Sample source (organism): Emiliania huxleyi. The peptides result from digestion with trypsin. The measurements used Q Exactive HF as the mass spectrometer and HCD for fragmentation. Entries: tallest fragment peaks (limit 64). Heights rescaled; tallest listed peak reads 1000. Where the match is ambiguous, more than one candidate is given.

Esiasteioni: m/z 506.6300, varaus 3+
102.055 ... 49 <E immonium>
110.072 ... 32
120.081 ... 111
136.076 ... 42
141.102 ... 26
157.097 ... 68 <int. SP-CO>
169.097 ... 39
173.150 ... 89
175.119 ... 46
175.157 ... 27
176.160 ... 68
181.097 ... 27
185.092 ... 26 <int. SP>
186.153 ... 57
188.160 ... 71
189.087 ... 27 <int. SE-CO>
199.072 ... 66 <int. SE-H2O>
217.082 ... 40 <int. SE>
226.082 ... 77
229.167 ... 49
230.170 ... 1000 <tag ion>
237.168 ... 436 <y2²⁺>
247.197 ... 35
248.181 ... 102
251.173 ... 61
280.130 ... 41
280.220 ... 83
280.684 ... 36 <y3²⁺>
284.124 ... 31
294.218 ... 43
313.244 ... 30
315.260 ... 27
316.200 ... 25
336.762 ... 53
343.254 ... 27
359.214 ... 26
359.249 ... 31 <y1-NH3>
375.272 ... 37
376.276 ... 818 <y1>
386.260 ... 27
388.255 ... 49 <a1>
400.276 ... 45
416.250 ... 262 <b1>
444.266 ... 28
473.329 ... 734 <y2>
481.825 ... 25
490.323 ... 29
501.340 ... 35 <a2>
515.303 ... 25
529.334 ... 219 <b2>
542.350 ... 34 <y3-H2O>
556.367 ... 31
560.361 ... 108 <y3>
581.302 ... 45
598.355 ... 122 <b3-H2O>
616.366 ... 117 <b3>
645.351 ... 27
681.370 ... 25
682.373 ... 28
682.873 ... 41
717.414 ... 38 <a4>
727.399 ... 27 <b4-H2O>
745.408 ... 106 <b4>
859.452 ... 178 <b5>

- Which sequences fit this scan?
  {"(+229.16)-WISENVSPK(+229.16)": "99%"}

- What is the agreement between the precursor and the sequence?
  Taking 506.6291 as the calculated m/z, the error equals +1.7 ppm.

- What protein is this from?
  Triosephosphate isomerase (EMIHUDRAFT_446527, R1BAE6), residues 196 to 204.

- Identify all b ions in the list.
  b1, b2, b3, b4 and b5.

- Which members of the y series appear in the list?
  y1, y2 and y3.